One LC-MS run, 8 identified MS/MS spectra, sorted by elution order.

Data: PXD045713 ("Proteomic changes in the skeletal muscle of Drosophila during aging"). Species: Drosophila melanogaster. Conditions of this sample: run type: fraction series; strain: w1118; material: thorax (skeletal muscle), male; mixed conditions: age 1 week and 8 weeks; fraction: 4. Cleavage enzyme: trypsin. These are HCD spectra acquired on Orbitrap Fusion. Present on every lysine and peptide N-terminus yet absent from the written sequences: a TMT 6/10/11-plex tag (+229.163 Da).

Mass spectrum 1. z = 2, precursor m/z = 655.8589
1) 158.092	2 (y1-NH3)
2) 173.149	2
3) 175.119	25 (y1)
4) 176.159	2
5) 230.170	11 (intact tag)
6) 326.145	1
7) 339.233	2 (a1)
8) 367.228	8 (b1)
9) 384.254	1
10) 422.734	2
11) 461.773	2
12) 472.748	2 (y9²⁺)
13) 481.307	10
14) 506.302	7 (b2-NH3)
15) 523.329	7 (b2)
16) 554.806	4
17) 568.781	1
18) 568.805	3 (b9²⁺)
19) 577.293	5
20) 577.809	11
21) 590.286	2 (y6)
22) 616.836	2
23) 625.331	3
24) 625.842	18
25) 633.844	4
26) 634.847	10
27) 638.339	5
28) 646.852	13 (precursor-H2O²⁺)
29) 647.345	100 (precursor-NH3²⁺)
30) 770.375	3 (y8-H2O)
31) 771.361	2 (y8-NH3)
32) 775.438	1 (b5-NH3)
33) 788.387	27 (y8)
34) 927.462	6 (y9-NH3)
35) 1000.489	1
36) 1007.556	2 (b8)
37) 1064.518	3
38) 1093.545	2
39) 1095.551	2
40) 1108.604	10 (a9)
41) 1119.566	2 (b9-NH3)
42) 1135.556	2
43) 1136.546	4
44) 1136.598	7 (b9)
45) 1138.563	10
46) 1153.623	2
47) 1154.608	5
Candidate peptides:
1) HRPTASAGER: 0.98
Backbone bonds with an ion: 5 of 9
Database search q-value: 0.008
Residues the ladder does not order: P3-T4, A5-G8

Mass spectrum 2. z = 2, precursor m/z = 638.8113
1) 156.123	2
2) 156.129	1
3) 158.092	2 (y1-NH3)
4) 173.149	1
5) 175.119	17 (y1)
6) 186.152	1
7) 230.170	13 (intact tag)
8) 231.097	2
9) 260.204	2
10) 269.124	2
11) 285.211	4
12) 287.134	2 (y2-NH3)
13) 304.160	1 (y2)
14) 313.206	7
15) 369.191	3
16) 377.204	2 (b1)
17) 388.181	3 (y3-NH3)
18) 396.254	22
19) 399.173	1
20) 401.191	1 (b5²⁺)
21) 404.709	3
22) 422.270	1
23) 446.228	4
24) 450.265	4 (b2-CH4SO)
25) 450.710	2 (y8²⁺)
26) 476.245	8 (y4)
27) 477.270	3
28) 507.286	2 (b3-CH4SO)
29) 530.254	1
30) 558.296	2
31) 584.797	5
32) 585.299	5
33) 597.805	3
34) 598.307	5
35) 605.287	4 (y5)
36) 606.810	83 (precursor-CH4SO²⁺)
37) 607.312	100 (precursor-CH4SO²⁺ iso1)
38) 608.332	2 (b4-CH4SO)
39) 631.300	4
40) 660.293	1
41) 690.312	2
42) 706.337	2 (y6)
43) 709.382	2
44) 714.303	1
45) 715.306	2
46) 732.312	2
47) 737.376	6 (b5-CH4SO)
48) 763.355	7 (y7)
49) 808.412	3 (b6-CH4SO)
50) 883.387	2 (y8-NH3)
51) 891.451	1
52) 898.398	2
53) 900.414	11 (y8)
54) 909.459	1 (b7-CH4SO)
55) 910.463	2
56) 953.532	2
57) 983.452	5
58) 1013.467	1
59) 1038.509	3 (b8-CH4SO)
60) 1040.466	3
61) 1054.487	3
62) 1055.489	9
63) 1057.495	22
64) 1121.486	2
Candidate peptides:
1) M(ox)HGTEATER: 0.99
Backbone bonds with an ion: 7 of 8
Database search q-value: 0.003
Residues the ladder does not order: A6-T7

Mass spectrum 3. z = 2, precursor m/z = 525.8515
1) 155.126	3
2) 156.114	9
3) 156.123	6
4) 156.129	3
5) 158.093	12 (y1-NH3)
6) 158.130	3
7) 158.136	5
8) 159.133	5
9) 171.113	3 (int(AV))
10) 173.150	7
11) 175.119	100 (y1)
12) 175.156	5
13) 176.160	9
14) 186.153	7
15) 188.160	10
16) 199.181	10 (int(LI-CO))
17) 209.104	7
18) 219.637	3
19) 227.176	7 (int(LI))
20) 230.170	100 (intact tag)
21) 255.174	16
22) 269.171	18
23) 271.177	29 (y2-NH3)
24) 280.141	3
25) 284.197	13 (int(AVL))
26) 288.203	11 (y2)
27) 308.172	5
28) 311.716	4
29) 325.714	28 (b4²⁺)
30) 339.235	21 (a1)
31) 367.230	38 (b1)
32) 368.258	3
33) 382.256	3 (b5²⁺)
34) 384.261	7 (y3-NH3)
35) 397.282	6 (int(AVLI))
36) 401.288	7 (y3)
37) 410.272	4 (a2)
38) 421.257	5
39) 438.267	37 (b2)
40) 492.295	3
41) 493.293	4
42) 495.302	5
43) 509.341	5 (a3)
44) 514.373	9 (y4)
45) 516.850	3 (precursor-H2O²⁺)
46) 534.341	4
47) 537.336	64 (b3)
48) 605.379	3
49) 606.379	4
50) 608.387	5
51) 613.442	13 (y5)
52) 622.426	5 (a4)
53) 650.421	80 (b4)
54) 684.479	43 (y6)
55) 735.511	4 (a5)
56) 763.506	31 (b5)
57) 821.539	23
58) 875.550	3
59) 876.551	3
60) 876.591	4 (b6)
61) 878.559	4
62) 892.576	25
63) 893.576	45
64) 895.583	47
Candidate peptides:
1) HAVLIIR: 0.99
Backbone bonds with an ion: 6 of 6
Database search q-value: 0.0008
From protein: Bent, isoform F (bt, D1YSG0)
Residues the ladder does not order: none

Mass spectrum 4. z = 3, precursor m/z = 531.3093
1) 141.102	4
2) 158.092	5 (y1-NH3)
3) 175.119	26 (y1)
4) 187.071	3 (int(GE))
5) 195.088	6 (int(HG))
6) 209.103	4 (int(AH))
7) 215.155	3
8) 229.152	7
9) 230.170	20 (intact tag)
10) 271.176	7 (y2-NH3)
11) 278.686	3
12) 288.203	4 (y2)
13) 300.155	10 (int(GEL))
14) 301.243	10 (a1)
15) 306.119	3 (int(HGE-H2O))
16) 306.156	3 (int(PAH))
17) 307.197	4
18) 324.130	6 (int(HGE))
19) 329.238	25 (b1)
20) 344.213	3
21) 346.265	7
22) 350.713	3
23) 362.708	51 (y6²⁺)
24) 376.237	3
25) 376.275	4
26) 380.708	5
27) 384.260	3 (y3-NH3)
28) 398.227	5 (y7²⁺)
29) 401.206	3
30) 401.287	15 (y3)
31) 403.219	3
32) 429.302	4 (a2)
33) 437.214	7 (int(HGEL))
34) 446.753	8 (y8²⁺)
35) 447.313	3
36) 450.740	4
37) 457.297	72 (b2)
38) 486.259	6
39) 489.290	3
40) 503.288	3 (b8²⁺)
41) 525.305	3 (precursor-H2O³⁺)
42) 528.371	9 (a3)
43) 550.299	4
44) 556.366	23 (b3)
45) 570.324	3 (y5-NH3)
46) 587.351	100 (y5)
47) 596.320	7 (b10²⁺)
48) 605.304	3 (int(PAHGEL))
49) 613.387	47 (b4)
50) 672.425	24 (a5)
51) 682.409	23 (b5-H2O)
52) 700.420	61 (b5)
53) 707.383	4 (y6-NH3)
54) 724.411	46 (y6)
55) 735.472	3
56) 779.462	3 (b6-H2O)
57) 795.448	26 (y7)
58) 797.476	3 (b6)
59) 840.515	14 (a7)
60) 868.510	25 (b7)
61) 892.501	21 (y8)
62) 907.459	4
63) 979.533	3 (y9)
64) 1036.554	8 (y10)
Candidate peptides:
1) VQVGSPAHGELLR: 0.99
Backbone bonds with an ion: 11 of 12
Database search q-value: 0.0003
Residues the ladder does not order: G9-E10

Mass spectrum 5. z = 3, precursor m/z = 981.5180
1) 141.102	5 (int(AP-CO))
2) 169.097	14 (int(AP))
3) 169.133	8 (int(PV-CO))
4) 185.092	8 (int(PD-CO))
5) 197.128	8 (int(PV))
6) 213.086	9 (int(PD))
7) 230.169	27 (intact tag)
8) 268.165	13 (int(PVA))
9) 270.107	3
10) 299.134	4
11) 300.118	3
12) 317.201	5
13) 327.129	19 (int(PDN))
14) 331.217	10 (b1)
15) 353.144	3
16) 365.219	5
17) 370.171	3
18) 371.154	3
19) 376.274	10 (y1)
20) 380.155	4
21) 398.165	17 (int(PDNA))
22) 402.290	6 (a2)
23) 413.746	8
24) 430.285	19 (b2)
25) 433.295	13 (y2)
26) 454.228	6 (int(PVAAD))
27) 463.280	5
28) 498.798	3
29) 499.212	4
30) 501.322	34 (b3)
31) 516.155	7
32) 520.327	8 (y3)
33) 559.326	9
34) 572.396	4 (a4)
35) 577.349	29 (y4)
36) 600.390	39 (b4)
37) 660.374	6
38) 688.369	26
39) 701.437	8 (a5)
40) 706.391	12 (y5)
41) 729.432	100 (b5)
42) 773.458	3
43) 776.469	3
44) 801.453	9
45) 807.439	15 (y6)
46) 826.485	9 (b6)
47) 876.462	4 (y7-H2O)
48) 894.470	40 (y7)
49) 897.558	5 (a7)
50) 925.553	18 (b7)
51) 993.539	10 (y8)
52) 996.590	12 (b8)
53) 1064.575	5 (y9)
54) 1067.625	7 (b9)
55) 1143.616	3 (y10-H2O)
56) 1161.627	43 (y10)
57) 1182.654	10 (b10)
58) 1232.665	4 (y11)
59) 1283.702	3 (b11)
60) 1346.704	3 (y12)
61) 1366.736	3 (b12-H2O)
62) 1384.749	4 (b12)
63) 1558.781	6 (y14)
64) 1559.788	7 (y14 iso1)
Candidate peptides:
1) TVAVEPVAADTTPDNAPAVSTEGSGK: 0.99
Backbone bonds with an ion: 24 of 25
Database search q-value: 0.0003
From protein: Nuclear autoantigenic sperm protein homolog (Nasp, Q9I7K6)
Residues the ladder does not order: P13-D14

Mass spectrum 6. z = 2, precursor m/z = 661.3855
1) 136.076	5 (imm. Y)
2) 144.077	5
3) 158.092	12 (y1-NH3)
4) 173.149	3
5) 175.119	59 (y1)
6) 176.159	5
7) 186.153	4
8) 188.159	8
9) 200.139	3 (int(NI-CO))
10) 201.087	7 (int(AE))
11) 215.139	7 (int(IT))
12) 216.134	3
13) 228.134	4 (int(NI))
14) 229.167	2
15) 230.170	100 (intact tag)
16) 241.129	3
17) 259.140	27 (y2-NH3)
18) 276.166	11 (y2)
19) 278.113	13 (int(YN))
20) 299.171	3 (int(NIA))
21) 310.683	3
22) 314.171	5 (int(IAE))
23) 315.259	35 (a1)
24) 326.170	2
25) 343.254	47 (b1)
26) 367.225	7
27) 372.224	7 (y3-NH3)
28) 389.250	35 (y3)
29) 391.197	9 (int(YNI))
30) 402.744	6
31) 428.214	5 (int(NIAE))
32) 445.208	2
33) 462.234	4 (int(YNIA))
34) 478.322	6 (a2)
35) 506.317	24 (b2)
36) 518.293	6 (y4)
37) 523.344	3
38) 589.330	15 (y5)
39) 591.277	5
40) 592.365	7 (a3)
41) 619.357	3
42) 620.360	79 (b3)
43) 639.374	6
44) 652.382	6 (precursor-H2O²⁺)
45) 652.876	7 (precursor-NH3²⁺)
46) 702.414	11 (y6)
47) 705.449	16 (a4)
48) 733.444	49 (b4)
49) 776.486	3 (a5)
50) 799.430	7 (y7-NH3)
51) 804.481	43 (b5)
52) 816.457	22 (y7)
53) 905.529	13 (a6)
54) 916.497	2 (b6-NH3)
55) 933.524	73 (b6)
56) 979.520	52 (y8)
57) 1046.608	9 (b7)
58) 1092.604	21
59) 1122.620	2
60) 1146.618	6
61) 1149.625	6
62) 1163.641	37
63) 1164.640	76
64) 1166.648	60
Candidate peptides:
1) LYNIAEITR: 0.99
Backbone bonds with an ion: 8 of 8
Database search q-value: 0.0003
From protein: GH07301p (CT9987, Q9W0J9)
Residues the ladder does not order: none

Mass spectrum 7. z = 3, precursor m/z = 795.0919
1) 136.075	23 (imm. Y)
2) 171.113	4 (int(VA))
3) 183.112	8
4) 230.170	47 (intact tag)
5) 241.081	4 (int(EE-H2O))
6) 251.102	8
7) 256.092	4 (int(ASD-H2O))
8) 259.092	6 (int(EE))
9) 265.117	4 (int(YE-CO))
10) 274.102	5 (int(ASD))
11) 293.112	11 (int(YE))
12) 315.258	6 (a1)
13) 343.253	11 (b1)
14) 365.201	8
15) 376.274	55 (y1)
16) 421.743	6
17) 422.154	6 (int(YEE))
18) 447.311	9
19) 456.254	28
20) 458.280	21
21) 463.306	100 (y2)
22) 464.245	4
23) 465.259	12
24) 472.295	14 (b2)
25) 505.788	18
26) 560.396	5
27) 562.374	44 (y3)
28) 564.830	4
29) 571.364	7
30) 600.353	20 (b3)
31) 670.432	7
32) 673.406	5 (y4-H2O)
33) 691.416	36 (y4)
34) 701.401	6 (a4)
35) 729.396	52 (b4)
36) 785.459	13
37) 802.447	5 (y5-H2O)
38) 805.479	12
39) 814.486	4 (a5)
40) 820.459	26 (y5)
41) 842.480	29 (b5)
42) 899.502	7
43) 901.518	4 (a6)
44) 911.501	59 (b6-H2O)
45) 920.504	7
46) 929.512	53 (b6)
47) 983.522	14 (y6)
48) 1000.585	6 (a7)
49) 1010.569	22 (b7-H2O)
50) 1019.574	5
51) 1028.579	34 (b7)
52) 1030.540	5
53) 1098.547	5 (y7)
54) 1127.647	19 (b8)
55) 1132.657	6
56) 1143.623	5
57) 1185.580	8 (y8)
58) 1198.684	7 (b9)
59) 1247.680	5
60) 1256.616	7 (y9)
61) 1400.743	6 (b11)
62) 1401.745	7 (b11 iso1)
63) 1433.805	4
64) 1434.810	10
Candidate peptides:
1) LEQELSVVASDYEEVSK: 0.99
Backbone bonds with an ion: 16 of 16
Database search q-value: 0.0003
From protein: Paramyosin, long form (Prm, P35415)
Residues the ladder does not order: none

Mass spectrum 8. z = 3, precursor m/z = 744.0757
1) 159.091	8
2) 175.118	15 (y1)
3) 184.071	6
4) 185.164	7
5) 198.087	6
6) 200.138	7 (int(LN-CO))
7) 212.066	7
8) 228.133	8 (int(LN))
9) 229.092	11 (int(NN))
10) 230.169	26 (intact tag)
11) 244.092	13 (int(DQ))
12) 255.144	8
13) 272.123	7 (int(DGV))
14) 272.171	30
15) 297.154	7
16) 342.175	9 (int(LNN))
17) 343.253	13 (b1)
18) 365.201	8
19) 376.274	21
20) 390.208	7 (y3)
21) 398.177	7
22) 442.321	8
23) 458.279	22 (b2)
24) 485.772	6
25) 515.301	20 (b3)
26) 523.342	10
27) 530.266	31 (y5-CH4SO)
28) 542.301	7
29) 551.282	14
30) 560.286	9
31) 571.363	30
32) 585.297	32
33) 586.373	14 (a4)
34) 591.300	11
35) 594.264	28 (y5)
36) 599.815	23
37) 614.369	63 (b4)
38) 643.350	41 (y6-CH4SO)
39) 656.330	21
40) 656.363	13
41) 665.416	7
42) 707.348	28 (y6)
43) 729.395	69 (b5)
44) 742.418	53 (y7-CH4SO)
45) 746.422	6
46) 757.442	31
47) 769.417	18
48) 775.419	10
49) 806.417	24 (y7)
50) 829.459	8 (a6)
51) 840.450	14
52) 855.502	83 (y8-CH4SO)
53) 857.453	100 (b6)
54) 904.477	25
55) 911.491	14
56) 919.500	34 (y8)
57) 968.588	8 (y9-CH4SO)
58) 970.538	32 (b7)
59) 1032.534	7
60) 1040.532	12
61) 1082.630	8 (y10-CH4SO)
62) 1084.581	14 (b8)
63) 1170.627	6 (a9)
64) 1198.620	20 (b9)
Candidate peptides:
1) IDGVDQLNNILVIGM(ox)TNR: 0.99
Backbone bonds with an ion: 15 of 17
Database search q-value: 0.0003
From protein: Vesicle-fusing ATPase 1 (comt, P46461)
Residues the ladder does not order: G14-M15, T16-N17
Probably mixed in: LVEWM(ox)QSAEAALAPSEPR, charge 3, m/z 744.05; its peaks: 272.171 [y2]; 442.321 [b2]; 571.363 [b3]; 585.297 [y5]; 656.330 [y6]; 757.442 [b4]; 769.417 [y7]; 840.450 [y8]; 904.477 [b5]; 911.491 [y9]; 1032.534 [b6]; 1040.532 [y10]